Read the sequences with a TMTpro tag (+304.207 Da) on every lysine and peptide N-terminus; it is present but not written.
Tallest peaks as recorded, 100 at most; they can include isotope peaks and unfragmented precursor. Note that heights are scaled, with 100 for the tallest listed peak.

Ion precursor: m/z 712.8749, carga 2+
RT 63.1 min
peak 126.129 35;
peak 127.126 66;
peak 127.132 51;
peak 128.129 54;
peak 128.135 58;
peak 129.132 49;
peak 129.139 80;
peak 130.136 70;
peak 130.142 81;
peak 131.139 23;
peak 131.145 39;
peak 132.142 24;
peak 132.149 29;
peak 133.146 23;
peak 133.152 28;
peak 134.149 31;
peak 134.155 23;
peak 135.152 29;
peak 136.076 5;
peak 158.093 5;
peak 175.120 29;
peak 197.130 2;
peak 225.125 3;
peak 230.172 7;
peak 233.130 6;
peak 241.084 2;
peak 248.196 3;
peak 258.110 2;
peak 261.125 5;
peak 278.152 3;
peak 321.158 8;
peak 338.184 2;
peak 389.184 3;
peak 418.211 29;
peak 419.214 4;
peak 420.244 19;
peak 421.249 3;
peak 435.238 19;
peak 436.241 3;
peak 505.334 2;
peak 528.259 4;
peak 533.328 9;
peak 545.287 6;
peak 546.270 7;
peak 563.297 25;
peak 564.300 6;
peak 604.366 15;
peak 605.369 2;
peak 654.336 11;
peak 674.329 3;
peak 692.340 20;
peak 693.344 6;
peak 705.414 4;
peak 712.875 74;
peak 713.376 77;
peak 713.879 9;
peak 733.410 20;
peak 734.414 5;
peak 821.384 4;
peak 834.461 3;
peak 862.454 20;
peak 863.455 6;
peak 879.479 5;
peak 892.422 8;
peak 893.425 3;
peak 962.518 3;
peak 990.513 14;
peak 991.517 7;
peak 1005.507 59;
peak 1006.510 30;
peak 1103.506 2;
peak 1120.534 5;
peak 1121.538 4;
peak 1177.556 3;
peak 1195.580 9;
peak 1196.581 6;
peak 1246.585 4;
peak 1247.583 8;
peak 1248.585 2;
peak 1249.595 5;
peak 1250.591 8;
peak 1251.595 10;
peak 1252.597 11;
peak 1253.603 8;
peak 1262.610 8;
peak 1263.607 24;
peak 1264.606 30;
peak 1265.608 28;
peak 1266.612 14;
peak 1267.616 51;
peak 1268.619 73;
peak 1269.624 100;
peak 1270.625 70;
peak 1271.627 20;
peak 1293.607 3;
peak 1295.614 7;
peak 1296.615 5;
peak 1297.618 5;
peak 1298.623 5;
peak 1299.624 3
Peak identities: {"175.120": "y1 +R", "338.184": "y2 +Y", "435.238": "y3 +P", "563.297": "y4 +Q", "692.340": "y5 +E", "821.384": "y6 +E", "892.422": "y7 +A", "1005.507": "y8 +L", "420.244": "b1 +D", "533.328": "b2 +L", "604.366": "b3 +A", "733.410": "b4 +E", "862.454": "b5 +E", "990.513": "b6 +Q", "158.093": "y1-NH3", "321.158": "y2-NH3", "418.211": "y3-NH3", "545.287": "y4-H2O", "546.270": "y4-NH3", "674.329": "y5-H2O", "505.334": "a2", "705.414": "a4", "834.461": "a5", "962.518": "a6", "712.875": "precursor^2+", "389.184": "int QPY", "136.076": "imm(Y)", "126.129": "reporter", "127.126": "reporter", "127.132": "reporter", "128.129": "reporter", "128.135": "reporter", "129.132": "reporter", "129.139": "reporter", "130.136": "reporter", "130.142": "reporter", "131.139": "reporter", "131.145": "reporter", "132.142": "reporter", "132.149": "reporter", "133.146": "reporter", "133.152": "reporter", "134.149": "reporter", "134.155": "reporter", "135.152": "reporter", "419.214": "y3-NH3 isotope", "421.249": "b1 isotope", "436.241": "y3 isotope", "564.300": "y4 isotope", "605.369": "b3 isotope", "693.344": "y5 isotope", "713.376": "precursor^2+ isotope", "713.879": "precursor^2+ 2nd isotope", "734.414": "b4 isotope", "863.455": "b5 isotope", "893.425": "y7 isotope", "991.517": "b6 isotope", "1006.510": "y8 isotope"}
Sequence: DLAEEQPYR, 0.99
Modifications: only the fixed ones
Elemental formula: C56[13C]7H98N14[15N]2O21
Monoisotopic mass: 1423.7268 Da
Error: +5.9 ppm
Bonds covered: 8 of 8
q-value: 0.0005
From protein: Corticotropin-releasing factor-binding protein (Crhbp, Q60571)
Position in protein: 47-55
Species: Mus musculus
Measured neutral mass: 1423.735 Da
Order taken from the database: none

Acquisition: The sample derives from Mus musculus. Conditions of this sample: run type: fraction series; material: hippocampus; fraction: 15. Proteins were proteolysed with trypsin. Fragmentation was carried out by HCD, with Orbitrap Exploris 480 as the instrument.